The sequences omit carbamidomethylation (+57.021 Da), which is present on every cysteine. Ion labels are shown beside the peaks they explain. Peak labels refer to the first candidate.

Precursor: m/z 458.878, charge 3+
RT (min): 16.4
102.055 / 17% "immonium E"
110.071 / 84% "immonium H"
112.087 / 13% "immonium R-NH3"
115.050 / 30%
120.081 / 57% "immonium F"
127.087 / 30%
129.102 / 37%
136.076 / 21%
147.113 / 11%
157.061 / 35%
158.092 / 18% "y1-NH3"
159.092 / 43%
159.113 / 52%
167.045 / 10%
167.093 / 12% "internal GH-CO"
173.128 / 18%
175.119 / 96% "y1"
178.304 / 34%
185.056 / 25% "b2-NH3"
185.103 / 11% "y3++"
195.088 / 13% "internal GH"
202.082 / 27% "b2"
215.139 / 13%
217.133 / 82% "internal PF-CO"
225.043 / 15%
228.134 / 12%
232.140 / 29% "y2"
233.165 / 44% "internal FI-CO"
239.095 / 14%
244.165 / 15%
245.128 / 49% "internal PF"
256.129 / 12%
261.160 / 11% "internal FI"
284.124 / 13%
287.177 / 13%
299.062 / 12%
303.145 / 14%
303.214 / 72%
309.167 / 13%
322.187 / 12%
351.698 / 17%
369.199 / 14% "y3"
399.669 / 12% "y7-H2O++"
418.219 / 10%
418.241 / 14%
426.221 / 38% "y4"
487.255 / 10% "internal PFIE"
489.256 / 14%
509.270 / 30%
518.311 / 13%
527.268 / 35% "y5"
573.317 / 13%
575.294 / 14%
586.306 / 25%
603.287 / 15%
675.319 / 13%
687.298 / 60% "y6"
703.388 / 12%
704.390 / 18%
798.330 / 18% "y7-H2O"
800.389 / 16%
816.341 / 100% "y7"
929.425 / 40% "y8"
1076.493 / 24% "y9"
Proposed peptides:
1) SNPFIECTGHGR	99%
Modified residues: only the fixed ones; Molecular formula: C57H87N19O19S; Share of listed intensity explained: 55%; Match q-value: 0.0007; Protein: Collagen IV NC1 domain-containing protein (O3P69_006572, A0AAW0U336); Protein positions: 82-93; Taxon: Scylla paramamosain

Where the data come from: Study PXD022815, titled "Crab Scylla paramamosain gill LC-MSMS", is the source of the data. This one is from Scylla paramamosain. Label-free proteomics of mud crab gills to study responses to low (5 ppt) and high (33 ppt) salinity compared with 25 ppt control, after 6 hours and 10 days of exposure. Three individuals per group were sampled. Cleavage enzyme: trypsin. The spectra come from Orbitrap Fusion Lumos, and fragmentation was by HCD.